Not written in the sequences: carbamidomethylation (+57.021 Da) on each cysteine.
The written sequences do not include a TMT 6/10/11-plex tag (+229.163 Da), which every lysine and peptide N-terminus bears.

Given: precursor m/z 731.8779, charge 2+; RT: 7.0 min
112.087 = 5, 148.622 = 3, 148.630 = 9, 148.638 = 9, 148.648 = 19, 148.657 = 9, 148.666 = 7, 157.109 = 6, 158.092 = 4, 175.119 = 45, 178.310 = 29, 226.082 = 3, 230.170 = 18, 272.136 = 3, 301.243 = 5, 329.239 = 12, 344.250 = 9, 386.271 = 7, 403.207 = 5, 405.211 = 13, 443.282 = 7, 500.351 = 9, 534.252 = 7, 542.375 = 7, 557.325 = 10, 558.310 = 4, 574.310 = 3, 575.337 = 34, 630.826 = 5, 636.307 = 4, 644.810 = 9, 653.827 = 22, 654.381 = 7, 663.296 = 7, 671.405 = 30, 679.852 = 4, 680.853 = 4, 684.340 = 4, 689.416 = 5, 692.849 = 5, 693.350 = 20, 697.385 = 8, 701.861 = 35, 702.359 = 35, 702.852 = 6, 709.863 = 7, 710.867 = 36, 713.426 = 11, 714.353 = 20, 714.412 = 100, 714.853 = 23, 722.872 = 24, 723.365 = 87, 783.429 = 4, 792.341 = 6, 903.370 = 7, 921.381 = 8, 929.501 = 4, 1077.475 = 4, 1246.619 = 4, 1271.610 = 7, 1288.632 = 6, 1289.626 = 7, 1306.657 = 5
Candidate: RREEEETER - very strong, 99%
Chemical formula: C55[13C]4H100N19[15N]O23
Monoisotopic mass: 1461.7375 Da
Error: +2.6 ppm
Explained intensity: 38%
Cleavages seen: 7 of 8
Order taken from the database: T7-E8
Matched peaks: 112.087 is immonium R-NH3 | 157.109 is y1-H2O | 158.092 is y1-NH3 | 175.119 is y1 | 230.170 is intact tag | 386.271 is b1 | 405.211 is y3 | 534.252 is y4 | 542.375 is b2 | 636.307 is b8-NH3(2+) | 644.810 is b8(2+) | 654.381 is b3-NH3 | 663.296 is y5 | 671.405 is b3 | 722.872 is p-H2O(2+) | 723.365 is p-NH3(2+) | 783.429 is b4-NH3 | 792.341 is y6 | 903.370 is y7-H2O | 921.381 is y7 | 929.501 is b5 | 1077.475 is y8 | 1271.610 is b8-NH3 | 1288.632 is b8 | 1289.626 is b8 M+1

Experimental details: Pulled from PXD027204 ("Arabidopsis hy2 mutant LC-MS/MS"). The biological source of the sample is Arabidopsis thaliana. Recorded for this sample: strain: Col-4; material: seedlings; genotype: wild type; medium: half-strength Murashige and Skoog, 1% sucrose, agar; fraction: 5. The digest was prepared with trypsin. Fragmentation: HCD; instrument: Orbitrap Fusion Lumos.